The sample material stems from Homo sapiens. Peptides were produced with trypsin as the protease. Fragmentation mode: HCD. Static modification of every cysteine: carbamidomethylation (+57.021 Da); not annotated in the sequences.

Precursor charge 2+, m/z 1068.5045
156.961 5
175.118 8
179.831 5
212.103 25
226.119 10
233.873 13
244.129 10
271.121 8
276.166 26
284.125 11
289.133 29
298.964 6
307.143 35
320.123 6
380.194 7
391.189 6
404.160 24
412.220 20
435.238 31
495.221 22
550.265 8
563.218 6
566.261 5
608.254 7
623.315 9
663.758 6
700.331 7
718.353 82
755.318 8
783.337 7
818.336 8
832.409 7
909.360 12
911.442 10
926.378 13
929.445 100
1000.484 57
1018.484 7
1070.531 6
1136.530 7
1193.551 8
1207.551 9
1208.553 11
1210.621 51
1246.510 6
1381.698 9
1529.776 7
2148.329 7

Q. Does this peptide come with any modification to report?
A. The answer is no.

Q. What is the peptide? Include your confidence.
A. CKDGFFGNPLAPNPADKCK (0.99)

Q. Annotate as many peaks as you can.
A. 212.10 -> internal NP, 244.13 -> internal KD, 271.12 -> b2-H2O, 284.13 -> internal PAD, 289.13 -> b2, 307.14 -> y2, 320.12 -> internal DGF, 380.19 -> internal APNP, 404.16 -> b3, 412.22 -> internal PADK, 435.24 -> y3, 495.22 -> internal PNPAD, 550.27 -> y4, 608.25 -> b5, 623.32 -> internal PNPADK, 700.33 -> y6-H2O, 718.35 -> y6, 755.32 -> b6, 832.41 -> y7, 909.36 -> b8-NH3, 911.44 -> y8-H2O, 926.38 -> b8, 929.45 -> y8, 1000.48 -> y9, 1136.53 -> b10, 1207.55 -> b11, 1208.55 -> b11 isotope, 1210.62 -> y11, 1381.70 -> y13